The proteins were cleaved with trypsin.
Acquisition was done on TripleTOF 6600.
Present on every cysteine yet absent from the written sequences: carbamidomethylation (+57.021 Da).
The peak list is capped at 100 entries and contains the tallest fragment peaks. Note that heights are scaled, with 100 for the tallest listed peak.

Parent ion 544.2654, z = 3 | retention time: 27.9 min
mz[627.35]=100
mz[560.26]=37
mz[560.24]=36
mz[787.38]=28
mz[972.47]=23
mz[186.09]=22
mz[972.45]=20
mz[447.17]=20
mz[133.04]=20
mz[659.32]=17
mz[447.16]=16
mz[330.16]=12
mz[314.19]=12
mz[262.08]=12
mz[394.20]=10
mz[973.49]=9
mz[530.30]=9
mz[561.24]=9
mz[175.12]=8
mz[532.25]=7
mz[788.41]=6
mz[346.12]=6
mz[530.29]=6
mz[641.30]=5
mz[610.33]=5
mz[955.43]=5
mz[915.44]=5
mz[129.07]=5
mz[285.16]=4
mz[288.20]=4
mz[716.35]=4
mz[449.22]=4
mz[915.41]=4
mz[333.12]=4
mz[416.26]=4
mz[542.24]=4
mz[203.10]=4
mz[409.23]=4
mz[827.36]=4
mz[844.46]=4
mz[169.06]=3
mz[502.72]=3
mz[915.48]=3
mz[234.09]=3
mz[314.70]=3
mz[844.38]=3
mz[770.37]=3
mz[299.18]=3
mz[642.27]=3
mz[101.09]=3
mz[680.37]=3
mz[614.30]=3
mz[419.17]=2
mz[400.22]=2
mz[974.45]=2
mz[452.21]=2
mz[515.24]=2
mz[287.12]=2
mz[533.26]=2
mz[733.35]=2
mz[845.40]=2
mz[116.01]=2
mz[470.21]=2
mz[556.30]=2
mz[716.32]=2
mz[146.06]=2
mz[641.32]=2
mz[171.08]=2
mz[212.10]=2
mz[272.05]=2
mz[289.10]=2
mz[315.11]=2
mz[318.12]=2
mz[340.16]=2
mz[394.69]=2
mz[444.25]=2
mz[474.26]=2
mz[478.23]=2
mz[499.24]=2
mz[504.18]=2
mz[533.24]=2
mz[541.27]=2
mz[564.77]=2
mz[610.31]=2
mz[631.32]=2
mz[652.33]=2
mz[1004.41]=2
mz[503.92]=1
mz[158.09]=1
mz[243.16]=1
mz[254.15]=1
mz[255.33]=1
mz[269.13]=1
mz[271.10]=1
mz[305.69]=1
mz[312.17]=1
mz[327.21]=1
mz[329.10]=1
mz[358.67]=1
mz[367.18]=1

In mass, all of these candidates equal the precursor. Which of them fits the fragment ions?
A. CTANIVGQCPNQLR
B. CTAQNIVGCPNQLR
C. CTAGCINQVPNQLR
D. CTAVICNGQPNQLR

The answer is CTANIVGQCPNQLR, option A.

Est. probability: 99%
Identified fragments: {"175.12": "y1", "288.20": "y2", "416.26": "y3", "530.30": "y4", "627.35": "y5", "314.19": "y5++", "787.38": "y6", "394.20": "y6++", "915.44": "y7", "972.47": "y8", "262.08": "b2", "333.12": "b3", "447.17": "b4", "560.24": "b5", "659.32": "b6", "716.35": "b7", "844.38": "b8", "1004.41": "b9", "158.09": "y1-NH3", "610.33": "y5-NH3", "770.37": "y6-NH3", "955.43": "y8-NH3", "478.23": "y8-NH3++", "641.32": "y11-NH3++", "315.11": "b3-H2O", "542.24": "b5-H2O", "641.30": "b6-H2O", "642.27": "b6-NH3", "827.36": "b8-NH3", "133.04": "a1", "234.09": "a2", "419.17": "a4", "532.25": "a5", "631.32": "a6", "186.09": "internal AN", "212.10": "internal PN", "285.16": "internal VGQ", "327.21": "internal NIV", "340.16": "internal PNQ", "346.12": "internal GQC", "400.22": "internal TANI", "533.24": "a5 iso1", "973.49": "y8 iso1"}